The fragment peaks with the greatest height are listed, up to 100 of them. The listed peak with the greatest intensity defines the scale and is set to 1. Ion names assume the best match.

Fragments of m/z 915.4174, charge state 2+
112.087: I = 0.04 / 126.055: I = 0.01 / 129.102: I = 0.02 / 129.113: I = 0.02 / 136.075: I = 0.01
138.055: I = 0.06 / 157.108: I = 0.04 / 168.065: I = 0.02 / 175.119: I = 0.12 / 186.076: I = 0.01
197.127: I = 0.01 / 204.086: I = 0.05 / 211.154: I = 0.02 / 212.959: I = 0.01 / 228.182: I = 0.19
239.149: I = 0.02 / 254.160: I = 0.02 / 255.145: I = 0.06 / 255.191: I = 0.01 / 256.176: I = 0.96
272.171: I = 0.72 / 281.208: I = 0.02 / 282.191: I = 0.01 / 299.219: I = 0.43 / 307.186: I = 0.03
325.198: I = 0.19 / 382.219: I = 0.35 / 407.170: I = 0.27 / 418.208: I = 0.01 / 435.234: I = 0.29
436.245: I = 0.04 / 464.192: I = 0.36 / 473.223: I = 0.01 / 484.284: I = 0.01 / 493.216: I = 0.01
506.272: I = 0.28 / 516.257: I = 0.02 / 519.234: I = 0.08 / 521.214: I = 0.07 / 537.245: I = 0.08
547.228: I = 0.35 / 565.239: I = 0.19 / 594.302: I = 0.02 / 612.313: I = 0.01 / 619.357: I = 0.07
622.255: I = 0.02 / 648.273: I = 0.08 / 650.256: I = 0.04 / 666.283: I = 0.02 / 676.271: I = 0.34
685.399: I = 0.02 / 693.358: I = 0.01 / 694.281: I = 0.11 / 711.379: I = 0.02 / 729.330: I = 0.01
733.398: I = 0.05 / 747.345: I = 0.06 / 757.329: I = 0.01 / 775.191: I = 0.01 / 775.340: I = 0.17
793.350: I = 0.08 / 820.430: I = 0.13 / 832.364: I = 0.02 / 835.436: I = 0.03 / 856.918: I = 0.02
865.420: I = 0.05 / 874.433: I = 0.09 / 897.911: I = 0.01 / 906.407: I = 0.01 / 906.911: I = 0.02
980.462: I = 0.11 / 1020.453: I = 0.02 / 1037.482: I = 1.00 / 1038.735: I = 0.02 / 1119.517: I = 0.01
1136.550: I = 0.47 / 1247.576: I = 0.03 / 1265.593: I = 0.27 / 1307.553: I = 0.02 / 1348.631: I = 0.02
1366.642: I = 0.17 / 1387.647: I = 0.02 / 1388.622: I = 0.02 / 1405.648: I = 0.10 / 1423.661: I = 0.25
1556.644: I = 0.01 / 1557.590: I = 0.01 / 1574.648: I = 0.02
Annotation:
mz,ion
175.119,y1 +R
272.171,y2 +P
435.234,y3 +Y
506.272,y4 +A
619.357,y5 +I
733.398,y6 +N
820.430,y7 +S
980.462,y8 +C[Carbamidomethyl]
1037.482,y9 +G
1136.550,y10 +V
1265.593,y11 +E
1366.642,y12 +T
1423.661,y13 +G
1574.648,y14 +C[Trioxidation]
256.176,b2 +RV
407.170,b3 +C[Trioxidation]
464.192,b4 +G
565.239,b5 +T
694.281,b6 +E
793.350,b7 +V
157.108,y1-H2O
254.160,y2-H2O
255.145,y2-NH3
418.208,y3-NH3
1020.453,y9-NH3
1119.517,y10-NH3
1247.576,y11-H2O
1348.631,y12-H2O
1405.648,y13-H2O
1556.644,y14-H2O
239.149,b2-NH3
547.228,b5-H2O
676.271,b6-H2O
775.340,b7-H2O
832.364,b8-H2O
129.113,a1
228.182,a2
537.245,a5
666.283,a6
906.407,parent-H2O(2+)
906.911,parent-NH3(2+)
112.087,imm. R-NH3
136.075,imm. Y
First choice: RVC[Trioxidation]GTEVGC[Carbamidomethyl]SNIAYPR (confidence 0.90)
PTMs: trioxidation on C3 and carbamidomethylation on C9; Molecular formula: C73H120N24O27S2; Calculated mass: 1828.8196 Da; Explained intensity: 78%; Backbone bonds with an ion: 14 of 15; From protein: Sodium/glucose cotransporter 2 (Slc5a2, Q923I7); Position in protein: 351-366; Taxon: Mus musculus; Measured neutral mass: 1828.820 Da; Order not shown by the fragments: R1-V2

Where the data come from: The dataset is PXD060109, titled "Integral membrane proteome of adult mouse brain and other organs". Sample from Mus musculus. Conditions of this sample: genotype: wild type; material: kidney; extract: integral membrane fraction (carbonate-extracted); time: adult. The protease here was trypsin.